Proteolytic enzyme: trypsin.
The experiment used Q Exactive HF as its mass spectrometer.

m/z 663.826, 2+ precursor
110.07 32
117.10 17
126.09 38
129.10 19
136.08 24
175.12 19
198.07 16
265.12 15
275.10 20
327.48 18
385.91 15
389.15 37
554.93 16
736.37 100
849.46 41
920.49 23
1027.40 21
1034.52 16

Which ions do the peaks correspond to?
736.37 (y6+), 849.46 (y7+), 126.09 (immonium K(ac)-NH3), 389.15 (b3-H2O+), 136.08 (immonium Y), 920.49 (y8+), 275.10 (b2-H2O+), 175.12 (y1+), 1034.52 (y9+), 265.12 (a2+)

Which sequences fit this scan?
EYNAIGGK(ac)YNR
Confidence: 0.99

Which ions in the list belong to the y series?
y1, y6, y7, y8 and y9.

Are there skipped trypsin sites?
Zero missed sites.

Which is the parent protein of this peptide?
Farnesyl pyrophosphate synthase (FDPS, P14324), residues 116 to 126.

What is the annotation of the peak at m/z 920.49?
The peak at m/z 920.49 is assigned to y8+, which represents the last 8 residues (AIGGKYNR), charge 1+.